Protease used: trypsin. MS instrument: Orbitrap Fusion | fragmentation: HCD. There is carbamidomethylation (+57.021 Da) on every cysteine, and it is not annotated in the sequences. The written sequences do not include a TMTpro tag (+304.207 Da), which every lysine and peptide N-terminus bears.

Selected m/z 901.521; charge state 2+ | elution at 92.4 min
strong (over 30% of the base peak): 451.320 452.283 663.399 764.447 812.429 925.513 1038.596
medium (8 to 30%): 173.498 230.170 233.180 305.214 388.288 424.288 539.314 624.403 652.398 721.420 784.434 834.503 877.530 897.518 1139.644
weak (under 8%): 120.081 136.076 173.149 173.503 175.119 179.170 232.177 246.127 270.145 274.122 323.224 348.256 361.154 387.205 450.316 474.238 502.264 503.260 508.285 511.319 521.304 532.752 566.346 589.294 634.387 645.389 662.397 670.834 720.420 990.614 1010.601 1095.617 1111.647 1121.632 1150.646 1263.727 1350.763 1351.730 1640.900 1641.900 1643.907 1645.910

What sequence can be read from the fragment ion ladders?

The uncharged mass of the precursor at m/z 901.521 (2+) is 1801.027 Da.

y-ion series, C-terminus onward, starting at 19.018 (water plus a proton):
y1 451.320: +432.302 = K(+304.21)
y2 566.346: +115.026 = D
y3 663.399: +97.053 = P
y4 764.447: +101.048 = T
y5 877.530: +113.083 = L/I
y6 990.614: +113.084 = L/I
y7 1150.646: +160.032 = C(+57.02)
y8 1263.727: +113.081 = L/I
y9 1350.763: +87.036 = S
Intact peptide (MH+) less the final y ion: 451.27 = F with the terminal +304.21

b series, N-terminal residue first, counted from a proton (1.007):
b1 452.283: +451.276 = F with the terminal +304.21
b2 539.314: +87.031 = S
b3 652.398: +113.084 = L/I
b4 812.429: +160.031 = C(+57.02)
b5 925.513: +113.084 = L/I
b6 1038.596: +113.083 = L/I
b7 1139.644: +101.048 = T
b9 1351.730: +212.086 = a gap that may be D + P (this step gives no order)
Interval from the last b ion to the full peptide (MH+ less H2O): 432.29 = K(+304.21)

The peptide FSLCILTPDK is the match, with a theoretical mass of 1801.030 Da. The masses do not tell L from I, so that choice is not read from the ladders.

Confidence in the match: secure
Fragment assignments:
m/z 663.399: y3
m/z 451.320: y1
m/z 812.429: b4
m/z 452.283: b1
m/z 1038.596: b6
m/z 925.513: b5
m/z 764.447: y4
m/z 652.398: b3
m/z 539.314: b2
m/z 305.214: intact tag
m/z 1139.644: b7
m/z 784.434: a4
m/z 424.288: a1
m/z 877.530: y5
m/z 897.518: a5
m/z 624.403: a3
m/z 120.081: immonium F
m/z 361.154: internal-SLC
m/z 1121.632: b7-18
m/z 566.346: y2
m/z 1150.646: y7
m/z 634.387: b3-18
m/z 1010.601: a6
m/z 521.304: b2-18
m/z 274.122: internal-LC
m/z 511.319: a2
m/z 1111.647: a7
m/z 1351.730: b9
m/z 990.614: y6
m/z 474.238: internal-SLCI
m/z 246.127: internal-LC-28
m/z 1263.727: y8
m/z 645.389: y3-18
m/z 387.205: internal-LCI
m/z 1350.763: y9